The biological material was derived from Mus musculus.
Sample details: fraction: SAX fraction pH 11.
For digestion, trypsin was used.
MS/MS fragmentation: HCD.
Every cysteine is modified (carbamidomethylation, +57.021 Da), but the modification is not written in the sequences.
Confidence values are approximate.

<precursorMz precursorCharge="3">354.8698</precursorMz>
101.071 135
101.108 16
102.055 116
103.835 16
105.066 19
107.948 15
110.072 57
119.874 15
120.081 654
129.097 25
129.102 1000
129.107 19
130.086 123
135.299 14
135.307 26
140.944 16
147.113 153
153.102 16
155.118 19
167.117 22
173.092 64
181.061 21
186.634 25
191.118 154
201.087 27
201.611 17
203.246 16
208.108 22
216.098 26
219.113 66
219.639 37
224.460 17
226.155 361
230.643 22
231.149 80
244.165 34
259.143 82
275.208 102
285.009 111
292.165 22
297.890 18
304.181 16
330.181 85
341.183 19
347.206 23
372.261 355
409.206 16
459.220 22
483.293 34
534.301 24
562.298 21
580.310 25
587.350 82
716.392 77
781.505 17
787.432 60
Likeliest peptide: KFAESQPKK [99%]
Calculated monoisotopic mass: 1061.5869 Da | Error: +0.6 ppm | Share of listed intensity explained: 82% | Backbone bonds with an ion: 6 of 8 | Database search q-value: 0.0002 | Protein: Elongation factor 1-gamma (Eef1g, Q9D8N0) | Location: 220-228 | Measured neutral mass: 1061.588 Da
Assigned peaks:
101.071 135 "Imm-Q"
101.108 16 "a1"
102.055 116 "Imm-E"
103.835 16 "unknown"
105.066 19 "unknown"
107.948 15 "unknown"
110.072 57 "unknown"
119.874 15 "unknown"
120.081 654 "Imm-F"
129.097 25 "unknown"
129.102 1000 "y1-H2O"
129.107 19 "unknown"
130.086 123 "y1-NH3"
135.299 14 "unknown"
135.307 26 "unknown"
140.944 16 "unknown"
147.113 153 "y1"
153.102 16 "unknown"
155.118 19 "unknown"
167.117 22 "unknown"
173.092 64 "internal-AE-CO"
181.061 21 "unknown"
186.634 25 "y3 2+"
191.118 154 "internal-FA-CO"
201.087 27 "internal-AE"
201.611 17 "unknown"
203.246 16 "unknown"
208.108 22 "unknown"
216.098 26 "internal-SQ"
219.113 66 "internal-FA"
219.639 37 "unknown"
224.460 17 "unknown"
226.155 361 "internal-PK"
230.643 22 "unknown"
231.149 80 "unknown"
244.165 34 "unknown"
259.143 82 "b2-NH3"
275.208 102 "y2"
285.009 111 "unknown"
292.165 22 "unknown"
297.890 18 "unknown"
304.181 16 "unknown"
330.181 85 "b3-NH3"
341.183 19 "unknown"
347.206 23 "b3"
372.261 355 "y3"
409.206 16 "unknown"
459.220 22 "b4-NH3"
483.293 34 "y4-NH3"
534.301 24 "unknown"
562.298 21 "unknown"
580.310 25 "unknown"
587.350 82 "y5"
716.392 77 "y6"
781.505 17 "unknown"
787.432 60 "y7"